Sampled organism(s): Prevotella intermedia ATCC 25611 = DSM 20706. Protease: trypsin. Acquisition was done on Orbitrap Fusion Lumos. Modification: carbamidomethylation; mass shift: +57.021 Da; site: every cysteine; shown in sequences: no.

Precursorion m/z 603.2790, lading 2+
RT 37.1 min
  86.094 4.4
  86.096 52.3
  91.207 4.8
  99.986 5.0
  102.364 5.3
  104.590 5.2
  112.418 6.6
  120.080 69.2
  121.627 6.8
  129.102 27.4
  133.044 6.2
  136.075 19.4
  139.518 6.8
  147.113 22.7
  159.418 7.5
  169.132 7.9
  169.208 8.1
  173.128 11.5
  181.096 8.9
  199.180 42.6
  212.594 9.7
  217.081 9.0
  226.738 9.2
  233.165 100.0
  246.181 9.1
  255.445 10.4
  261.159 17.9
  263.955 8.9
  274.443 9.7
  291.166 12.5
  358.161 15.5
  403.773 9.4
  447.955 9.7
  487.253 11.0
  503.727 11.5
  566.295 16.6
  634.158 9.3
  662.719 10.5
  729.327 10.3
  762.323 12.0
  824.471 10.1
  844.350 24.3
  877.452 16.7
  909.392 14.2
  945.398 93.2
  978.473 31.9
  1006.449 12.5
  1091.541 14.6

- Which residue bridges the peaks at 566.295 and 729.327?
  The step is 163.032; methionine (M) with dioxidation has residue mass 163.030 and matches it.

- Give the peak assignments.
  [(147.11, "y1"), (291.17, "y3"), (566.30, "y6"), (729.33, "y7"), (945.40, "y9"), (261.16, "b2"), (844.35, "b7"), (129.10, "y1-H2O"), (233.17, "a2"), (217.08, "internal TD"), (86.10, "L/I immonium"), (120.08, "F immonium")]

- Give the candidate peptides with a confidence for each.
  * FITDM[Dioxidation]FGAGSK, 0.90

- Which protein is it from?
  SusC/RagA family protein (CTM58_09530, A0A2M8TWG0), residues 275 to 285; it is shared, with other genes numbering 13.

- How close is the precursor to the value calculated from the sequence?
  By calculation the m/z is 603.2790, which means an error of 0.0 ppm.

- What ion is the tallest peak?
  What appears at m/z 233.165 is a2, namely the first 2 residues (FI), charge 1+, minus CO.